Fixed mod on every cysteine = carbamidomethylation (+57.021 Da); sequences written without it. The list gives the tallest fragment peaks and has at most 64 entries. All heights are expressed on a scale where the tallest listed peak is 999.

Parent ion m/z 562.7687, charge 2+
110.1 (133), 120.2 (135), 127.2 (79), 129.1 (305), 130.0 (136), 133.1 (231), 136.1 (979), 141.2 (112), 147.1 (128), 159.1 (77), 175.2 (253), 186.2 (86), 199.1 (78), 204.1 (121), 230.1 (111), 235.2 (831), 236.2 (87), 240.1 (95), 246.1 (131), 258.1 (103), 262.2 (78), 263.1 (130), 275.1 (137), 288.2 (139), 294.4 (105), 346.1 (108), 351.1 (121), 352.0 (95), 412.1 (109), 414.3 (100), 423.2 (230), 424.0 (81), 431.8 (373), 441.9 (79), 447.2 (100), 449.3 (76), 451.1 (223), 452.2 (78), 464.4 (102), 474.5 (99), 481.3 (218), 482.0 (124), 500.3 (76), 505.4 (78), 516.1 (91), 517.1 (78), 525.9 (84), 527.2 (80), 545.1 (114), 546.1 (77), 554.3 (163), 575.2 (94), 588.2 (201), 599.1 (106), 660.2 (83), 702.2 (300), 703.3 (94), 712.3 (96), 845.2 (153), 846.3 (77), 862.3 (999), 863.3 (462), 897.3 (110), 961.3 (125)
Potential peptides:
  YVCNHYIR [high]
Chemical formula: C50H73N15O13S
Monoisotopic mass: 1123.5233 Da
Matched intensity: 43%
Cleavages seen: 6 of 7
Peak identities: 110.1 immonium H, 235.2 a2+, 263.1 b2+, 288.2 y2+, 423.2 b3+, 424.0 b3+ isotope, 431.8 y6++, 451.1 y3+, 452.2 y3+ isotope, 481.3 y7++, 588.2 y4+, 702.2 y5+, 703.3 y5+ isotope, 862.3 y6+, 863.3 y6+ isotope, 961.3 y7+

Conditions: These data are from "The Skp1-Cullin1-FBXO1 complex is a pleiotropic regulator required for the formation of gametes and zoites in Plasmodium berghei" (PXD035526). Taxonomy: Plasmodium berghei anka. Experimental condition: strain: ANKA; extract: anti-HA co-immunoprecipitation. Fragment tolerance: 0.5 m/z.